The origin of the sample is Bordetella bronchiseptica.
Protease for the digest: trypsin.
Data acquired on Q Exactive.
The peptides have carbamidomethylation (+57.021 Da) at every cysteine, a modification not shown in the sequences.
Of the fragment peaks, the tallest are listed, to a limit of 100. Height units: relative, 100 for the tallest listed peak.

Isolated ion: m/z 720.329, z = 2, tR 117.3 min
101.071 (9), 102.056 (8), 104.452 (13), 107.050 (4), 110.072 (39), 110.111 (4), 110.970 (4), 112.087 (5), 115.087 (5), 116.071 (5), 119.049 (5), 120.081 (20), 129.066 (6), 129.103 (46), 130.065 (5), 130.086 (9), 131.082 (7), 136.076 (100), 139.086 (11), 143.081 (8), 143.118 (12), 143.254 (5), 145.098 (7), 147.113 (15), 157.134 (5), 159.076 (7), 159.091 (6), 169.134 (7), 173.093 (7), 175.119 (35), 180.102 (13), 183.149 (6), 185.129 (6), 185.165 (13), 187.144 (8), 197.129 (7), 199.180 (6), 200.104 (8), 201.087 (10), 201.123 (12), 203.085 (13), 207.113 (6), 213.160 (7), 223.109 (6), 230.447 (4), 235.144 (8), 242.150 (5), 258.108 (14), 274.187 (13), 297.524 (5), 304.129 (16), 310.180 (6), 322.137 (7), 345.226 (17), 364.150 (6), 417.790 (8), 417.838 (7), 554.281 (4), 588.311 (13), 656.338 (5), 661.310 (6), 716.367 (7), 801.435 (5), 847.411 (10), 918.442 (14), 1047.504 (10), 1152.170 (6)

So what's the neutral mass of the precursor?
1438.643 Da, found by subtracting 1.00728 from the m/z and multiplying the difference by 2.

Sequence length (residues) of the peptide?
It contains 14 residues.

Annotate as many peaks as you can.
y1+ +R	175.119
y3+ +GL	345.226
y6+ +GAD	588.311
y7+ +Q	716.367
y8+ +M	847.411
y9+ +A	918.442
y10+ +E	1047.504
b2+ +AS	159.076
b3+ +Y	322.137
b3-H2O+	304.129
a2+	131.082
internal YAE	364.150
immonium Q	101.071
immonium E	102.056
immonium R-NH3	112.087
immonium Y	136.076

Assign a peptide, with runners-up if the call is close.
  ASYAEAMQGADGLR (0.99)

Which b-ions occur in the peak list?
b2 and b3.